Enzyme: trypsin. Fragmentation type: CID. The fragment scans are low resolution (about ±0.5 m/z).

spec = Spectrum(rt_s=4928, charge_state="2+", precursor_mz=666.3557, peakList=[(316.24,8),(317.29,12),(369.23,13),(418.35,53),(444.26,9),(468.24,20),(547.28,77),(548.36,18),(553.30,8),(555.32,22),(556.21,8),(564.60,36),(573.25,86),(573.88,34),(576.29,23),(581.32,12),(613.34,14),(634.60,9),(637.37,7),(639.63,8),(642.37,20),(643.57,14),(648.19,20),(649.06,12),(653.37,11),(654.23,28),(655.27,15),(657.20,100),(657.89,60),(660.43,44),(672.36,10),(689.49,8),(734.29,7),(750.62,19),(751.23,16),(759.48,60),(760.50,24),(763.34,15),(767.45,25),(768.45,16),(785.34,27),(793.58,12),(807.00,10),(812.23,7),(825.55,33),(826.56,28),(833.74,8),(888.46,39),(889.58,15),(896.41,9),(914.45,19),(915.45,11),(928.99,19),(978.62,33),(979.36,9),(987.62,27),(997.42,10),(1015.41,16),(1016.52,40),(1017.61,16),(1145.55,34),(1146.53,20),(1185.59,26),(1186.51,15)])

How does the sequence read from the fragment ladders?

In neutral form, the 2+ precursor at m/z 666.3557 has a mass of 1330.697 Da.

Stepping through the y ions from the C-terminus, beginning from water plus a proton (19.018):
y? 317.29: +298.27 = a gap of unknown composition
y? 418.35: +101.06 = T
y? 547.28: +128.93 = E
y? 660.43: +113.15 = L/I
y? 759.48: +99.05 = V
y? 888.46: +128.98 = E
y? 1016.52: +128.06 = K/Q
y? 1145.55: +129.03 = E
What is left from the last y ion to MH+: 186.15 = a gap, perhaps W, or A + D, or E + G, or S + V

b series, read from the N-terminus, beginning at a proton (1.007):
b? 316.24: +315.23 = a gap, perhaps E + W
b? 444.26: +128.02 = K/Q
b? 573.25: +128.99 = E
b? 672.36: +99.11 = V
b? 785.34: +112.98 = L/I
b? 914.45: +129.11 = E
b? 1015.41: +100.96 = T
b? 1185.59: +170.18 = a gap, perhaps A + V, or G + L/I
(MH+ - H2O) less the final b ion: 128.10 = K/Q

Sequence with mass gaps: [gap 186.15]E(K/Q)EVLET[gap 170.18](K/Q). Any L could be I.

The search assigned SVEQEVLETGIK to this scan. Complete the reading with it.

Gap 186.15 -> SV (186.100)
Gap 170.18 -> GI (170.106)
Whole peptide: calculated 1330.698 Da, measured 1330.697.

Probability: 0.99
Matched peaks: b3 316.24; y3 317.29; y4 418.35; b4 444.26; y5 547.28; y5 iso1 548.36; b5 573.25; y6-H2O 642.37; b6-H2O 654.23; precursor-H2O 2+ 657.20; y6 660.43; b6 672.36; y7 759.48; y7 iso1 760.50; b7-H2O 767.45; b7-H2O iso1 768.45; b7 785.34; y8 888.46; y8 iso1 889.58; b8-H2O 896.41; b8 914.45; b8 iso1 915.45; b9-H2O 997.42; b9 1015.41; y9 1016.52; y9 iso1 1017.61; y10 1145.55; y10 iso1 1146.53; b11 1185.59; b11 iso1 1186.51